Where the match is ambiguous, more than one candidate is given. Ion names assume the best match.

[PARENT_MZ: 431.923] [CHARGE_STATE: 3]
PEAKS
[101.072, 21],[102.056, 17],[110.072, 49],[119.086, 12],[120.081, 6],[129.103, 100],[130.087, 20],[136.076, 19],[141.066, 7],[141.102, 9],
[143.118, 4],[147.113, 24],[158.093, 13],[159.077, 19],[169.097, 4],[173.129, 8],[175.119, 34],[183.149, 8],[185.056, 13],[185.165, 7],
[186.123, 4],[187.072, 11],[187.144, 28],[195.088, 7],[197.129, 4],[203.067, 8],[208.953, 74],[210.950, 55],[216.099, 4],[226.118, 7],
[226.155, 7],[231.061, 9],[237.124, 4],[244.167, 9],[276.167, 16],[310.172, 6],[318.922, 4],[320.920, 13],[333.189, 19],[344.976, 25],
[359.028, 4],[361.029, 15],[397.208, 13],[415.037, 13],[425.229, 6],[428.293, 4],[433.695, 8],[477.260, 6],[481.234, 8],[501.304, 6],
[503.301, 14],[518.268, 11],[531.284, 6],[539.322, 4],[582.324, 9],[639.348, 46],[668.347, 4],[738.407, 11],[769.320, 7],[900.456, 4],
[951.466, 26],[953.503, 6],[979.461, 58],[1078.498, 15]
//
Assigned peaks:
129.103,y1-H2O
639.348,y5
147.113,y1
101.072,Q immonium
130.087,y1-NH3
136.076,Y immonium
397.208,y3
738.407,y6
582.324,y4
425.229,y7-NH3^2
953.503,y8
310.172,y2
477.260,y8^2
539.322,b5-NH3
428.293,b4
What it could be:
* KVLSQVGK[Carbamidomethyl]SYK	very likely, 90%
PTMs: carbamidomethylation on K8 | Formula: C58H100N16O17 | Monoisotopic mass: 1292.7452 Da | Share of listed intensity explained: 29% | Species: Trypanosoma brucei | Order not shown by the fragments: K1-L3

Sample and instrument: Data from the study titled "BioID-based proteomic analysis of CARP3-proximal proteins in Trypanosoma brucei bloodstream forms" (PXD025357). Sample origin: Trypanosoma brucei. Experimental condition: material: cells; time: bloodstream form. enzyme=trypsin. Mass spectrometer: Q Exactive. These are deconvoluted peaks, so an ion of higher charge, the precursor included, can appear at its 1+ m/z.